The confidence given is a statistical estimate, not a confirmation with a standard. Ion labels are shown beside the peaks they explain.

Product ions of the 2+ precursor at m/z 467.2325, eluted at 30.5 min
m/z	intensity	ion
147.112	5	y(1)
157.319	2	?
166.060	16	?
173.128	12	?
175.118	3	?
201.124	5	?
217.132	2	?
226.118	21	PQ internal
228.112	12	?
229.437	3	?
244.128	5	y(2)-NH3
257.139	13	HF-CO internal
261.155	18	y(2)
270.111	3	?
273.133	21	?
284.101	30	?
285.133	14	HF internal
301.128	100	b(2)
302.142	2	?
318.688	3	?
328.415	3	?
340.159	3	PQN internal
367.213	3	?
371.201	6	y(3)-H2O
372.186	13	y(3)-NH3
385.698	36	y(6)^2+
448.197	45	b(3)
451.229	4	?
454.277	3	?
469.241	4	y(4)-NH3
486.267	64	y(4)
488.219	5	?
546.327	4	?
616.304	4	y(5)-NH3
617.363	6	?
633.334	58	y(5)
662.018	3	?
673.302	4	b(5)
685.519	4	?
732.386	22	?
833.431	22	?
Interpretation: YHFPQNK
Confidence in the match: 99%
PTMs: none; Calculated monoisotopic mass: 932.4505 Da; Precursor error: -0.0 ppm; Explained intensity: 68%; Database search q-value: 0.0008; Precursor neutral mass: 932.450 Da; Termini: one end was not made by the enzyme

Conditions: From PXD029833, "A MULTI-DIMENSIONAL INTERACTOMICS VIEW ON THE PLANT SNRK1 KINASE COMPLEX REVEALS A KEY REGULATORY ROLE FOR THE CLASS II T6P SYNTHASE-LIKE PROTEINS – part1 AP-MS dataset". Taxon: Arabidopsis thaliana. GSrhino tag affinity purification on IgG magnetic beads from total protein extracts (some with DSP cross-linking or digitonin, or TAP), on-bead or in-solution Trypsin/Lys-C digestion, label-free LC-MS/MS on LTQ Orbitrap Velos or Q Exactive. Digestion was done with trypsin.